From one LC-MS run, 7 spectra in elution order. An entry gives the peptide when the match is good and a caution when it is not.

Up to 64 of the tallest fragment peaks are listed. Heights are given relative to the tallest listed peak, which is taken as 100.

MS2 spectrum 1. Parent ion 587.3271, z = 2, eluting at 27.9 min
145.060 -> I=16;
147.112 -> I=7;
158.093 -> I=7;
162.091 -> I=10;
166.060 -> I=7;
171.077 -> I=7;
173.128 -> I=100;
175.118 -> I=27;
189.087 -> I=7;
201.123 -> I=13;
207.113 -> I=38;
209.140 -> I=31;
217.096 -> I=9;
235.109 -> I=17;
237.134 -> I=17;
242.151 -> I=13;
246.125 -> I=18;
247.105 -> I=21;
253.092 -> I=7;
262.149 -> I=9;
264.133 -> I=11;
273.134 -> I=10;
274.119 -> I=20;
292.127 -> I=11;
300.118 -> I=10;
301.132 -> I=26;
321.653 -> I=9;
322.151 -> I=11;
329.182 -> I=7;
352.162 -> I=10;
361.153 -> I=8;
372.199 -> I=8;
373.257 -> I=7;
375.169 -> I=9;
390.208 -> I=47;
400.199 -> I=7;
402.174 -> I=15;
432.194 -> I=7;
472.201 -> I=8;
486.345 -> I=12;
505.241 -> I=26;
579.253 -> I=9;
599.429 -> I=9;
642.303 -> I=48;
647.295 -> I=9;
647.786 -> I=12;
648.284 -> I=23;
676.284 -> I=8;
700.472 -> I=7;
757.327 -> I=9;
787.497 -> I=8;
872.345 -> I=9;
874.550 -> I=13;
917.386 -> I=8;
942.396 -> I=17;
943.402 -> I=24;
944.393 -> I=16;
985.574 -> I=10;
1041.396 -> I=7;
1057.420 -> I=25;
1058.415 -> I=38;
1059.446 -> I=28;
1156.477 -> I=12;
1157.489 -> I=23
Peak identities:
* 175.118 = y1+
* 373.257 = y3+
* 486.345 = y4+
* 599.429 = y5+
* 700.472 = y6+
* 787.497 = y7+
* 874.550 = y8+
* 985.574 = y9+
* 189.087 = b2+
* 300.118 = b3+
* 158.093 = y1-NH3+
* 171.077 = b2-H2O+
Sequences that fit: {"TSE(-18.01)SSTILVVR": "doubtful"}

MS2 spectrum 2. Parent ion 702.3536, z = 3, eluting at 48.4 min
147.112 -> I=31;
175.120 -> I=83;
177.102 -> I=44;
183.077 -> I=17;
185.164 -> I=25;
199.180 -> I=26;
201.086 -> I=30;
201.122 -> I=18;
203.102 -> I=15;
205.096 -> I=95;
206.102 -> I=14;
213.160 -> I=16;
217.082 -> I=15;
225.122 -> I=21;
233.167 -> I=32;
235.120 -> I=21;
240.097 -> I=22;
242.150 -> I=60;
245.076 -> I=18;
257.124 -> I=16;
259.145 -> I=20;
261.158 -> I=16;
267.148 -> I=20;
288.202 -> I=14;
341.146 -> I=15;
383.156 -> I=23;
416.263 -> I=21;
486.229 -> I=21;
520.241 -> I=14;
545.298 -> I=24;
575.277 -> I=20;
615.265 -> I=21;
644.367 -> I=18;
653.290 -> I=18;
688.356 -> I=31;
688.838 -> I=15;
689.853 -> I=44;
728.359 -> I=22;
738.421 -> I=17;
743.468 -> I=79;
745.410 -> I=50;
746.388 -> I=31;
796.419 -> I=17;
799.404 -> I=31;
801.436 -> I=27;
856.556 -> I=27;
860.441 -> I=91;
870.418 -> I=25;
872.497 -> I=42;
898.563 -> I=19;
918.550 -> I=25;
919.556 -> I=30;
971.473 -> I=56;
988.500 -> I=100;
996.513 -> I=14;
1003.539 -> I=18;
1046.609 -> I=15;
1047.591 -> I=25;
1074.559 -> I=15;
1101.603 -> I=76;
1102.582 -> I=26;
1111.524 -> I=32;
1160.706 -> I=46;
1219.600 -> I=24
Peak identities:
* 175.120 = y1+
* 486.229 = y3+
* 615.265 = y4+
* 728.359 = y5+
* 870.418 = y7+
* 971.473 = y8+
* 1219.600 = y10+
* 261.158 = b2+
* 233.167 = a2+
Sequences that fit: {"LFQQQQLTFTAALEHC(+71.04)R": "leaning"}

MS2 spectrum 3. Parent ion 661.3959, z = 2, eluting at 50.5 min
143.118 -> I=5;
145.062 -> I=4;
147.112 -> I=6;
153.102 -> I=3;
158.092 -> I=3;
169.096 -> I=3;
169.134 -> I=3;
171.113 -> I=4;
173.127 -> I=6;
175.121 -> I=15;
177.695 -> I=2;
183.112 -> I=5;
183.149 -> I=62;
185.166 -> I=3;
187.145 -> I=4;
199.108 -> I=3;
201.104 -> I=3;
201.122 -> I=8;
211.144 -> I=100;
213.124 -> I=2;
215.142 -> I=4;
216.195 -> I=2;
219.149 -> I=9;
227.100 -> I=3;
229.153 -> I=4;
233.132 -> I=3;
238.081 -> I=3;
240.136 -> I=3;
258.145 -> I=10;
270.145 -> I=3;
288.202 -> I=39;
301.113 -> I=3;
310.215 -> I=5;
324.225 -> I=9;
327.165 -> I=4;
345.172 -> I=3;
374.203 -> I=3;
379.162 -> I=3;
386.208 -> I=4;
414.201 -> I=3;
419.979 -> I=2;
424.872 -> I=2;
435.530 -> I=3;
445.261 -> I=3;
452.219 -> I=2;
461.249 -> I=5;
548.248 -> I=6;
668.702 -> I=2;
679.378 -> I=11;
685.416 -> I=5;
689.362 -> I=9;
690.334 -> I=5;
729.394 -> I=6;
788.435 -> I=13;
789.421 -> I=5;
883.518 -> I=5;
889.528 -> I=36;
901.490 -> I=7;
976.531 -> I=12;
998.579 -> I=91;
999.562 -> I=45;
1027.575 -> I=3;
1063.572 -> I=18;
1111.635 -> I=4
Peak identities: none made
Sequences that fit: none found

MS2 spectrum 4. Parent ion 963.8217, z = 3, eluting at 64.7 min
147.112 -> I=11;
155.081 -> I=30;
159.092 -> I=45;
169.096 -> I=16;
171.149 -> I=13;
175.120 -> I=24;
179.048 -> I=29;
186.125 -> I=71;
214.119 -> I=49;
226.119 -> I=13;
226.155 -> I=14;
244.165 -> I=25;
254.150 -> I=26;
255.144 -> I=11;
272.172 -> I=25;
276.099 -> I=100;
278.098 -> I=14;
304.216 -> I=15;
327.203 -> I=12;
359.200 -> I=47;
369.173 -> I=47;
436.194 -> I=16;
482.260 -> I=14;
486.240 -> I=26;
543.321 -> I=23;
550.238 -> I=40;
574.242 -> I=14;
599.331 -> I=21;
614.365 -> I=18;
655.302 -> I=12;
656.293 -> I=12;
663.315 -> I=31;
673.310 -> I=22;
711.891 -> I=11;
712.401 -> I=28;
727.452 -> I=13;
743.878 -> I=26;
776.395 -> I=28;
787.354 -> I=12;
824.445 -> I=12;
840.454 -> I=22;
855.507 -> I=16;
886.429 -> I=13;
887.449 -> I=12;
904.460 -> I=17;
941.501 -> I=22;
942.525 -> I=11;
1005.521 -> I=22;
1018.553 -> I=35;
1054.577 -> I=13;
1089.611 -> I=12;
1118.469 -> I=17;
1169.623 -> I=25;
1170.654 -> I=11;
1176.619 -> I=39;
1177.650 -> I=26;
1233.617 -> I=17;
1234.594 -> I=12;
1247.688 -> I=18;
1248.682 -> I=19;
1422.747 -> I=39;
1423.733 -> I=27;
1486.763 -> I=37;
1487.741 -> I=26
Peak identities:
* 175.120 = y1+
* 272.172 = y2+
* 359.200 = y3+
* 543.321 = y5+
* 614.365 = y6+
* 727.452 = y7+
* 855.507 = y8+
* 1018.553 = y9+
* 1089.611 = y10+
* 1176.619 = y11+
* 1247.688 = y12+
* 327.203 = b3+
* 255.144 = y2-NH3+
* 171.149 = a2+
* 226.119 = int(PGA)
* 159.092 = immonium W
* 1248.682 = y12+ isotope
Sequences that fit: {"VVQGMGQGTEGPGAVSWASAYQLAALSPR selected as M+1": "fairly confident"}
Intensity explained: 25% | Cleavages seen: 12 of 28 | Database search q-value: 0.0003 | Residues whose order the peaks leave open: V1-Q3, G4-W17, A25-L26

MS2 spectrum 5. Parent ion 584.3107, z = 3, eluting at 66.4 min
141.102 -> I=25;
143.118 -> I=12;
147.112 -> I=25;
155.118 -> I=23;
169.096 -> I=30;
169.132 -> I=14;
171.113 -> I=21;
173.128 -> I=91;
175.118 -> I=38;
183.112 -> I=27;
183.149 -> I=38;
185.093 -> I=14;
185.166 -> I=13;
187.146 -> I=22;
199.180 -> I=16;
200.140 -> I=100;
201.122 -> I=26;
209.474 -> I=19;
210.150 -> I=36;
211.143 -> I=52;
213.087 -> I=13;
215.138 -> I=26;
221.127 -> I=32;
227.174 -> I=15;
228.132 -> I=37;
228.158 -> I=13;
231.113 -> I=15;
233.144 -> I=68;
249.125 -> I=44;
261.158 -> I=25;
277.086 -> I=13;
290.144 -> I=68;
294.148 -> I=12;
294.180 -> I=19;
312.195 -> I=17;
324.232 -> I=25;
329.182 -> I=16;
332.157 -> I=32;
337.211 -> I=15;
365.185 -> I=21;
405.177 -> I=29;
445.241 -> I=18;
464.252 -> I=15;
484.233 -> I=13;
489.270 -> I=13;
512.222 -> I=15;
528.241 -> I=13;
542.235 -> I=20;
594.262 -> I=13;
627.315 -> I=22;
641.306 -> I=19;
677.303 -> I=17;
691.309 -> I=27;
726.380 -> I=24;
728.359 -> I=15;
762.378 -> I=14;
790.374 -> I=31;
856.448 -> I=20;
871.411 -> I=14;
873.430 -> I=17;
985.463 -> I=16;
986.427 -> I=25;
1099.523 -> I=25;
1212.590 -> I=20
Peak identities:
* 175.118 = y1+
* 290.144 = y2+
* 405.177 = y3+
* 542.235 = y4+
* 641.306 = y5+
* 871.411 = y7+
* 986.427 = y8+
* 1099.523 = y9+
* 1212.590 = y10+
* 228.132 = b2+
* 329.182 = b3+
* 200.140 = a2+
Sequences that fit: {"NITPLLLDMVVHN(+0.98)DR": "confident"}
Intensity explained: 25% | Cleavages seen: 11 of 14 | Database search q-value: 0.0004 | Residues whose order the peaks leave open: N1-I2, P4-L5, M9-V10

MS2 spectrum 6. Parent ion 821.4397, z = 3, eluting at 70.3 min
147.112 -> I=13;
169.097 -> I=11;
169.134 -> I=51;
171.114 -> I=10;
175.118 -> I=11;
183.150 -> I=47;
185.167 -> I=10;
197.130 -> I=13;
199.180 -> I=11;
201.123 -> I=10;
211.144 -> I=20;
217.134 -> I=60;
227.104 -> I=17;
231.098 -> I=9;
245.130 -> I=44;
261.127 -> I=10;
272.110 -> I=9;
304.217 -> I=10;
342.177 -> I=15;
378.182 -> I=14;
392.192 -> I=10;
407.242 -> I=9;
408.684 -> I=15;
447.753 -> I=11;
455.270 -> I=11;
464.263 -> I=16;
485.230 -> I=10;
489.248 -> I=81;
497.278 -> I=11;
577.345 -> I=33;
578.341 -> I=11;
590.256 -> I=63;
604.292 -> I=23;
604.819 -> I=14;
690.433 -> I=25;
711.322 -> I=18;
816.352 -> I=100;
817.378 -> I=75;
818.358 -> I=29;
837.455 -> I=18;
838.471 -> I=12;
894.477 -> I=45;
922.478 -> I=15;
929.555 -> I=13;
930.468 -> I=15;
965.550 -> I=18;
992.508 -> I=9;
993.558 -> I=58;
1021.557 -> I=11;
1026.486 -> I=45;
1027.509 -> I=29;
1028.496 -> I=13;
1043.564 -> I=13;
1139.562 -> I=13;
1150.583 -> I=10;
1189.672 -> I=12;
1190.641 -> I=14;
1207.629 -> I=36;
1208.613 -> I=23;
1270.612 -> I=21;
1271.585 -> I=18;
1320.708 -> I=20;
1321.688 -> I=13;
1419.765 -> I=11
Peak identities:
* 147.112 = y1+
* 392.192 = y3+
* 489.248 = y4+
* 245.130 = y4++
* 817.378 = y7+
* 930.468 = y8+
* 1043.564 = y9+
* 922.478 = b8+
* 1021.557 = b9+
* 1150.583 = b10+
* 1207.629 = b11+
* 1320.708 = b12+
* 1419.765 = b13+
* 201.123 = y2-NH3+
* 894.477 = a8+
Sequences that fit: {"FALNHPELVEGLVLINVDPC(+71.04)AK": "leaning"}

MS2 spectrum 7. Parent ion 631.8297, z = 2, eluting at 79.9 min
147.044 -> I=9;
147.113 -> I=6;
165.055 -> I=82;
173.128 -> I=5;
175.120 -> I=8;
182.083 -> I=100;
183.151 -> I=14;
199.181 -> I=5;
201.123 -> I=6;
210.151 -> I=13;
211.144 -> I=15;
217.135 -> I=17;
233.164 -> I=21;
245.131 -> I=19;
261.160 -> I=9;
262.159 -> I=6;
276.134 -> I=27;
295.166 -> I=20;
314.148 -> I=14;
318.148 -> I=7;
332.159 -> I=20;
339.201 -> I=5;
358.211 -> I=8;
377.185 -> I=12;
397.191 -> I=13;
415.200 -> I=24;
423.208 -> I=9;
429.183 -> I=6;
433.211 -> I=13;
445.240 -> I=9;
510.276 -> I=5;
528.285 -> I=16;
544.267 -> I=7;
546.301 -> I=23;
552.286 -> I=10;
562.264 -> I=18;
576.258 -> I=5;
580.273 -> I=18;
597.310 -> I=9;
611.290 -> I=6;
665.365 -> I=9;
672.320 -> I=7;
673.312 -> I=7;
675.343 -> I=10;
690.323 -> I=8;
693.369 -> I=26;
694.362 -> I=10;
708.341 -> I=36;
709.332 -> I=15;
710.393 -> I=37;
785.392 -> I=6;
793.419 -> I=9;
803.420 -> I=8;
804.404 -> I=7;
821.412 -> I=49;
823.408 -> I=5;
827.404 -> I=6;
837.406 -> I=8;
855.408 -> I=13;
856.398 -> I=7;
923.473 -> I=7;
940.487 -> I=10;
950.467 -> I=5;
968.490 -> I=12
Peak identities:
* 182.083 = y1+
* 295.166 = y2+
* 211.144 = b2+
* 358.211 = b3+
* 445.240 = b4+
* 546.301 = b5+
* 693.369 = b6+
* 821.412 = b7+
* 968.490 = b8+
* 552.286 = y4-H2O+
* 528.285 = b5-H2O+
* 675.343 = b6-H2O+
* 803.420 = b7-H2O+
* 804.404 = b7-NH3+
* 950.467 = b8-H2O+
* 183.151 = a2+
* 665.365 = a6+
* 314.148 = int(PFS-H2O)
* 332.159 = int(PFS)
* 377.185 = int(TFQ)
* 433.211 = int(PFST)
* 580.273 = int(PFSTF)
* 708.341 = int(PFSTFQ)
Sequences that fit: {"IPFSTFQFLY": "confident"}
Intensity explained: 47% | Cleavages seen: 8 of 9 | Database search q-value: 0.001 | Residues whose order the peaks leave open: I1-P2

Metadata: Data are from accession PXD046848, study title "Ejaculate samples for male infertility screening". In terms of species, the sample is from Homo sapiens. Experimental condition: material: spermatozoa; clinical group: healthy normozoospermic fertile. The peptides result from digestion with trypsin. Data were collected on Q Exactive HF.